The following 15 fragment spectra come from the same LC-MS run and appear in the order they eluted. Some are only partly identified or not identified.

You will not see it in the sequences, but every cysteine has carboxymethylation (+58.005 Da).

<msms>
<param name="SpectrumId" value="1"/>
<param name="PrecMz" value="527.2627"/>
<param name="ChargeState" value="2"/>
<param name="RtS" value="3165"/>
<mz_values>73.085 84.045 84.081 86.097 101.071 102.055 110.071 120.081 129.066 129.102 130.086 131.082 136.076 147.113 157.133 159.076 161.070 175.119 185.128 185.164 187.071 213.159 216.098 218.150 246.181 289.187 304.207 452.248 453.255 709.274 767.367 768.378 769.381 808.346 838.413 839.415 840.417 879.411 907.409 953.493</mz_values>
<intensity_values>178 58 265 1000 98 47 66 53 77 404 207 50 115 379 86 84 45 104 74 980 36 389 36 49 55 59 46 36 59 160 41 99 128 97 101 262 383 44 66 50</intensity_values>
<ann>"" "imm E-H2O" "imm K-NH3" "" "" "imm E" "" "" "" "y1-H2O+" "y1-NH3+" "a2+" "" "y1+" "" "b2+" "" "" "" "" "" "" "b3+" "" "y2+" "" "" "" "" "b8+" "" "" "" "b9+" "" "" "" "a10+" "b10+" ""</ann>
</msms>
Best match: ASGVEGADVVK + a sodium ion in place of a proton (+21.982 Da) (site open)
P(correct): 90%
Measured neutral mass: 1052.511 Da

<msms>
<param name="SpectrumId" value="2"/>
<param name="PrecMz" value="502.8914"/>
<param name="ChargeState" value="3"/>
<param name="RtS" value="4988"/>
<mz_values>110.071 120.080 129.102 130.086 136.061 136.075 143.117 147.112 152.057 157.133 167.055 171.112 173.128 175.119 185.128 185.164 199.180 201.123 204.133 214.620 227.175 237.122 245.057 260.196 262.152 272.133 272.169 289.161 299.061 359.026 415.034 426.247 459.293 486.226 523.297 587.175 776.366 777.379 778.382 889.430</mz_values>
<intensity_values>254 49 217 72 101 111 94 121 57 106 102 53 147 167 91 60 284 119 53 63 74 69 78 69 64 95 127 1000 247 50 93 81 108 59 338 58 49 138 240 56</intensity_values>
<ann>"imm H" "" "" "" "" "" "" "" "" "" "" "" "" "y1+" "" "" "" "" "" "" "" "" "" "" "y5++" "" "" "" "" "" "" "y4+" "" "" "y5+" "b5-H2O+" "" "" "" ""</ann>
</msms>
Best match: QCAEDIEHPPPGR
P(correct): 65%
Next best: ALWHFSCDVADGK, probability 5%
Different peptides fit this precursor.
Measured neutral mass: 1505.652 Da

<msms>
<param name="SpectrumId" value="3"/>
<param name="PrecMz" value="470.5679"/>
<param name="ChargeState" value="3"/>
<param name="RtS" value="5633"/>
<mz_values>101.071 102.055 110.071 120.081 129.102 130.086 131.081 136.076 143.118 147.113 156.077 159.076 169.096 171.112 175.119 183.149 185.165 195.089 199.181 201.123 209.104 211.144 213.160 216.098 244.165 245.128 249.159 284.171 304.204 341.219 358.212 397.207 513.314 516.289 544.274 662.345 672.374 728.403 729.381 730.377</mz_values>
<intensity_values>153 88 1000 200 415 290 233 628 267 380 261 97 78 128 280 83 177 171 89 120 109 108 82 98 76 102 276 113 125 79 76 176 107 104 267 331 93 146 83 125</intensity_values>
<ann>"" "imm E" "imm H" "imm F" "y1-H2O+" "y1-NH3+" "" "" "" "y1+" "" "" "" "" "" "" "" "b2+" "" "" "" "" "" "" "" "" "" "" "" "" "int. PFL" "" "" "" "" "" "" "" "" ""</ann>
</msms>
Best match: GHDETEHPFLVK with an M+1 precursor
P(correct): 40%
Measured neutral mass: 1408.682 Da (M+1 peak)

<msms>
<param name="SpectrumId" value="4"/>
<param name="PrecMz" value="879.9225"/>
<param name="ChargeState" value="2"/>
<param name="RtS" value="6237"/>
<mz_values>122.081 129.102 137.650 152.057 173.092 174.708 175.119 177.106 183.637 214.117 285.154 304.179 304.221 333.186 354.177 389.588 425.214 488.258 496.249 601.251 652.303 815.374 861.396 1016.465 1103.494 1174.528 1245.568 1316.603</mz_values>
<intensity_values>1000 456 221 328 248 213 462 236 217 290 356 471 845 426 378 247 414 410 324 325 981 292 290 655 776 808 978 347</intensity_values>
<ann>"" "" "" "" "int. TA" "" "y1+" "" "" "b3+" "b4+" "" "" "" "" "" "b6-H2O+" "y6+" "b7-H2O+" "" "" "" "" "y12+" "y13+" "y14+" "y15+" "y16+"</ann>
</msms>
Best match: AAAAGTAAASGGEEGVGGAGAR
P(correct): 90%
Bonds covered: 9 of 21; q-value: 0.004; Species: Callithrix jacchus; Measured neutral mass: 1757.830 Da

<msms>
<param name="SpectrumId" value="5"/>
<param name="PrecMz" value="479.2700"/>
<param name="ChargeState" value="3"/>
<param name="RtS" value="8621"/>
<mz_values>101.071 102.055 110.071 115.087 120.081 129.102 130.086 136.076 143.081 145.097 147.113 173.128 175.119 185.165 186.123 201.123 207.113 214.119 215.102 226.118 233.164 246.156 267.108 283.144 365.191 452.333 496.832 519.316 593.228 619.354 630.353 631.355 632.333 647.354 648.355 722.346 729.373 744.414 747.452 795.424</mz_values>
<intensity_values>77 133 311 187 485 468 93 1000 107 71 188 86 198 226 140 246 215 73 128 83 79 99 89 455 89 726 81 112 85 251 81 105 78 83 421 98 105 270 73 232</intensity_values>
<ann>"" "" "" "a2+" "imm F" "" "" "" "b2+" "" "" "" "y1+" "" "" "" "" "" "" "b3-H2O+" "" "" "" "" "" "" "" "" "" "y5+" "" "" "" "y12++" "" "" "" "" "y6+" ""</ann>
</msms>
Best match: AATASTSVKPIFSR
P(correct): 70%
Measured neutral mass: 1434.788 Da

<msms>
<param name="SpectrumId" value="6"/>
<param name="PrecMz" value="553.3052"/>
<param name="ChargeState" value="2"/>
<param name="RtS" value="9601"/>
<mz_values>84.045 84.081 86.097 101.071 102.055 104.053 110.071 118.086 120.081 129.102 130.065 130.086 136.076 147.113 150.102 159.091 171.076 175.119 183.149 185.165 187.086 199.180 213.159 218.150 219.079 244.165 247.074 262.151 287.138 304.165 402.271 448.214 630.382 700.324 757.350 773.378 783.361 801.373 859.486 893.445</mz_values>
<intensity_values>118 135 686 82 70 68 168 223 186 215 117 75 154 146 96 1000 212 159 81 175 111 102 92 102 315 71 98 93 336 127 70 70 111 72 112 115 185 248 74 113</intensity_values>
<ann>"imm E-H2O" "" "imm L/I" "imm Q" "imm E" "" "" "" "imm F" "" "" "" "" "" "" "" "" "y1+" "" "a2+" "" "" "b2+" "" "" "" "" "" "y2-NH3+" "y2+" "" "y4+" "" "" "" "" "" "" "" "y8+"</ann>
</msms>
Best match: IVFAQVSGER
P(correct): 55%
Measured neutral mass: 1104.596 Da

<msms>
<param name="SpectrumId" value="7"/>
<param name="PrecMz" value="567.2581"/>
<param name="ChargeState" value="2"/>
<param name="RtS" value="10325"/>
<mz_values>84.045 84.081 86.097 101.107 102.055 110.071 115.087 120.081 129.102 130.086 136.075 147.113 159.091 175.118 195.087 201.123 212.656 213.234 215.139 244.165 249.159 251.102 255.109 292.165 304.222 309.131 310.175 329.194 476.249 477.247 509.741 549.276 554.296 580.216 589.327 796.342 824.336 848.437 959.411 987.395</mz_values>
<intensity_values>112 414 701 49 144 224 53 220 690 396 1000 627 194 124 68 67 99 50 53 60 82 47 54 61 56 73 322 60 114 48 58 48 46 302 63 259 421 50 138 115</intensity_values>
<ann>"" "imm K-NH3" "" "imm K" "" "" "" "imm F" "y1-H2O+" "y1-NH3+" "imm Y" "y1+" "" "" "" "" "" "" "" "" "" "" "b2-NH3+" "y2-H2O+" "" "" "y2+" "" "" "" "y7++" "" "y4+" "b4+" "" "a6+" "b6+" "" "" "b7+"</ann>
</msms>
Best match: DRFCPFYK
P(correct): 95%
Bonds covered: 4 of 7; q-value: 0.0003; Measured neutral mass: 1132.502 Da

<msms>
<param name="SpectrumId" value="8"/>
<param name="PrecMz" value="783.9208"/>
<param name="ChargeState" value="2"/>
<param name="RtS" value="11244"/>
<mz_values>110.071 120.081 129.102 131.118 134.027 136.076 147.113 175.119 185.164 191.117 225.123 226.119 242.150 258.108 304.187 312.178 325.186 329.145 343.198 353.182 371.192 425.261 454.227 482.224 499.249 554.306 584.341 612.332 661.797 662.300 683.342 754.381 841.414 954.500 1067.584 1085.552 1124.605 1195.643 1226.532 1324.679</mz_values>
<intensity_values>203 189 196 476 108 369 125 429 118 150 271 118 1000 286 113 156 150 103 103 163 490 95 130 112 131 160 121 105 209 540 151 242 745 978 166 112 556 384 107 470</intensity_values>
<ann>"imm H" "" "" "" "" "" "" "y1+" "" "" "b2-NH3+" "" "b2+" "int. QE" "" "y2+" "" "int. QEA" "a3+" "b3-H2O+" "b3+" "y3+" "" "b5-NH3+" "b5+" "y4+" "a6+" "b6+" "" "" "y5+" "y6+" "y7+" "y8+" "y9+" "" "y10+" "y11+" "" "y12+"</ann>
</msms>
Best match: LQEAGILSAEELHR with an M+1 precursor
P(correct): 99%
Bonds covered: 12 of 13; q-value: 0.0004; Species: Callithrix jacchus; Measured neutral mass: 1565.827 Da (M+1 peak)

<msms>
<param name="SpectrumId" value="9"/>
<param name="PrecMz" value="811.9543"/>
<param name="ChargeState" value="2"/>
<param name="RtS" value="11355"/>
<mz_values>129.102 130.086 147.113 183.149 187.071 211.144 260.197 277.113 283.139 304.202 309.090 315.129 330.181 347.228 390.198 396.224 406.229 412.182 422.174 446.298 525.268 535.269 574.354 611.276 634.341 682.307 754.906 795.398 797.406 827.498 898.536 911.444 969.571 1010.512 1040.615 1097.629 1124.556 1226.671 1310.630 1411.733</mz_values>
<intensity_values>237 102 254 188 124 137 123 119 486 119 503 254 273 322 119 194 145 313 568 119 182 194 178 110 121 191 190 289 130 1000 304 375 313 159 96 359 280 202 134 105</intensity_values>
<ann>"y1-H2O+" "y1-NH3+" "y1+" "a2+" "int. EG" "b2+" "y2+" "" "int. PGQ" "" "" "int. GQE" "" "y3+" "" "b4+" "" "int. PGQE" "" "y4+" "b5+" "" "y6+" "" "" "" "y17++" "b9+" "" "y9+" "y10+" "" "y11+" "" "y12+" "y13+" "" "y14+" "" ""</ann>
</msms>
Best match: LPGQEGAAAPGVGAVSLK with an M+1 precursor
P(correct): 99%
Bonds covered: 13 of 17; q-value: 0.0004; Species: Callithrix jacchus; Measured neutral mass: 1621.894 Da (M+1 peak)

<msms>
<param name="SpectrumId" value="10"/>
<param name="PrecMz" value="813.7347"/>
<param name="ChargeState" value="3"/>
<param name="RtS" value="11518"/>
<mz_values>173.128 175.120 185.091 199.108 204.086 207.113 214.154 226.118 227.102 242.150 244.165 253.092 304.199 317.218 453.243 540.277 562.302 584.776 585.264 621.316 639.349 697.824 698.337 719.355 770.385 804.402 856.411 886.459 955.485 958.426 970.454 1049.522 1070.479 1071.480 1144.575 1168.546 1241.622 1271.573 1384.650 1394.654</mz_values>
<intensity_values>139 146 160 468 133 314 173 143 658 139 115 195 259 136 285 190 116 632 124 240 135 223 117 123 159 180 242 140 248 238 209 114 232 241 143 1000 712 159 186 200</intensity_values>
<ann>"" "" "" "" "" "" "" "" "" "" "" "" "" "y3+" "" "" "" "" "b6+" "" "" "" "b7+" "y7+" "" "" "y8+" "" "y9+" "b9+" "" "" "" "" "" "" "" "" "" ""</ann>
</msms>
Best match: SSSSVHLMEPQTTVVHN(deam)ATDGIK
P(correct): 85%
Bonds covered: 7 of 22; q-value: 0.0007; Measured neutral mass: 2438.182 Da

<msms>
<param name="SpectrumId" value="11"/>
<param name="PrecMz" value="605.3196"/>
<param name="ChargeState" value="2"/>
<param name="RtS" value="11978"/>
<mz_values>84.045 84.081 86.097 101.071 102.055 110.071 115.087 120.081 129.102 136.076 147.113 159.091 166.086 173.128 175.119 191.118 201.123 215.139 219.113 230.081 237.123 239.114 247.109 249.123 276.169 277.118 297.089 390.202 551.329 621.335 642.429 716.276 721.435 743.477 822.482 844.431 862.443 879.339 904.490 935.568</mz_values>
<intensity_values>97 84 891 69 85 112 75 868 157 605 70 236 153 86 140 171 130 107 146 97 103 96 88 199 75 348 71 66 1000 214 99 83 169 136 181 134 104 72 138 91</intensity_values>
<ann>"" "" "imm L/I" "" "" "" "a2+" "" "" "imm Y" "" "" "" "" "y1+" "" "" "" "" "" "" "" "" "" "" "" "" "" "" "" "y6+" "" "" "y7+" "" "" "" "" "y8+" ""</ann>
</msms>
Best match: AAYCTGLLLAR
P(correct): 85%
Bonds covered: 4 of 10; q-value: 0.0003; Measured neutral mass: 1208.625 Da

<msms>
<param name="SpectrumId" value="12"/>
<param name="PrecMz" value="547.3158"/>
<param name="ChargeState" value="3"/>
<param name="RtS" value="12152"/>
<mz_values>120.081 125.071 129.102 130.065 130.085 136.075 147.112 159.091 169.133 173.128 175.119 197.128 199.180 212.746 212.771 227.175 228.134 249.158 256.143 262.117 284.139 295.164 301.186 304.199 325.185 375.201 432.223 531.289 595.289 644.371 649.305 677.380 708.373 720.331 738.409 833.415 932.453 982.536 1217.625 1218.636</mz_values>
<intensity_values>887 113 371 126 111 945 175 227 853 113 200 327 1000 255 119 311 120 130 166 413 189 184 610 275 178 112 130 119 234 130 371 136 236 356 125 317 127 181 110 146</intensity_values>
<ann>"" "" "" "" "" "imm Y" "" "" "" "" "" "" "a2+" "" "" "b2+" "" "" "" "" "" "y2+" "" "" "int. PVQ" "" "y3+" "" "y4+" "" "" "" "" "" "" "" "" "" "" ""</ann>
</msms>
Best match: ILPVQAIRPGYHYI
P(correct): 90%
Bonds covered: 4 of 13; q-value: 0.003; Measured neutral mass: 1638.926 Da

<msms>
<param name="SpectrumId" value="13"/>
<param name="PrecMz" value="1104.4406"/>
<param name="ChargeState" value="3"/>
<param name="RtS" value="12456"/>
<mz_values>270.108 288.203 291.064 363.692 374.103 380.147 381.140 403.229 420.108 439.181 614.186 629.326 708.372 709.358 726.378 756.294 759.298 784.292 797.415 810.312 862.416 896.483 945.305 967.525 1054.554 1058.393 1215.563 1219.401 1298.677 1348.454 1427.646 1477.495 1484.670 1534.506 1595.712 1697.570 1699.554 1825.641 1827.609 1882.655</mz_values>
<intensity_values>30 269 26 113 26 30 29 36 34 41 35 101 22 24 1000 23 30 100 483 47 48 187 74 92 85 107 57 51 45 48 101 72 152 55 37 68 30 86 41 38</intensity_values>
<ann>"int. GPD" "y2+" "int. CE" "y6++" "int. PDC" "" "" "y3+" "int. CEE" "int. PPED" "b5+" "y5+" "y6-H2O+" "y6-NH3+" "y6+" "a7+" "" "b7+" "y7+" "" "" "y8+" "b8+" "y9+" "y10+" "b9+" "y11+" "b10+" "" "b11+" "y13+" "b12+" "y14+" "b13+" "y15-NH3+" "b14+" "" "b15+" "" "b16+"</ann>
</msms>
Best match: GHCEEGLCICEEGYQGPDCSAVAPPEDLR with an M+2 precursor
P(correct): 99%
Bonds covered: 20 of 28; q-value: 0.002; Species: Callithrix jacchus; Measured neutral mass: 3310.300 Da (M+2 peak)

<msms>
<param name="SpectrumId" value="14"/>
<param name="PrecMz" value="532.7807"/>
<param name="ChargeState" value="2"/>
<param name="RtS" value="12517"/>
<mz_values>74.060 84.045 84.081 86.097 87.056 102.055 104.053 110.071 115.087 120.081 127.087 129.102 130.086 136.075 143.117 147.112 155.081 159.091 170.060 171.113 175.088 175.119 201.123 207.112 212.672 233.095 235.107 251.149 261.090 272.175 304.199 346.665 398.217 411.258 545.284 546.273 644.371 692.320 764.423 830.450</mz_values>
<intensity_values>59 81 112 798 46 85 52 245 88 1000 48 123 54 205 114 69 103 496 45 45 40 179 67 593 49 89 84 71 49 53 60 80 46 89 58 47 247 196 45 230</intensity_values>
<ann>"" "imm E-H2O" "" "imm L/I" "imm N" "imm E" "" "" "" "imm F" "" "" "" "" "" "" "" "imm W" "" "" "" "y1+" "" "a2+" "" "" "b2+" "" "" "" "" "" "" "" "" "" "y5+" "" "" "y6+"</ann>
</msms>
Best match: SFWLNLER
P(correct): 35%
Measured neutral mass: 1063.547 Da

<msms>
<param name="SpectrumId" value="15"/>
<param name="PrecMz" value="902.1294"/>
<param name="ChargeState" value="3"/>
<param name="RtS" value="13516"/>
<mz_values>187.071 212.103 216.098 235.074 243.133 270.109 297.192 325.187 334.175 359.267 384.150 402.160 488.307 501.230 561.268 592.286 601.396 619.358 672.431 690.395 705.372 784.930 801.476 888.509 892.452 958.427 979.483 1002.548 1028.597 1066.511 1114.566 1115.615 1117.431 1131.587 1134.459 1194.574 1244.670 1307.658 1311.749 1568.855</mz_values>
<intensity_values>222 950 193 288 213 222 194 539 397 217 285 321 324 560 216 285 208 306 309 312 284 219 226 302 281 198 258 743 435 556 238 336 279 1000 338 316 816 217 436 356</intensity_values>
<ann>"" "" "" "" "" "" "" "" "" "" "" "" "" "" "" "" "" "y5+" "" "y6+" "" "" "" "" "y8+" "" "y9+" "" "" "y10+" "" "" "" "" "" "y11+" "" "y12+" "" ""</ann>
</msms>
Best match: VSPETVDSVIVGN(deam)VLQSSSDAPYLAR
P(correct): 65%
Next best: VSPETVDSVIVGNVLQSSSDAPYLAR with an M+1 precursor, probability 25%
Either deamidation, or the instrument picked a heavier isotope.
Species: Callithrix jacchus; Measured neutral mass: 2703.366 Da

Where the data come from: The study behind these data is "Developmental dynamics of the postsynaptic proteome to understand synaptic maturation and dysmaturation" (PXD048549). Species listed for the study: Callithrix jacchus and Mus musculus. Conditions of this sample: health: normal; time: adult; extract: postsynaptic density fraction. For digestion, trypsin was used. Instrument: Q Exactive HF-X; fragmentation: HCD.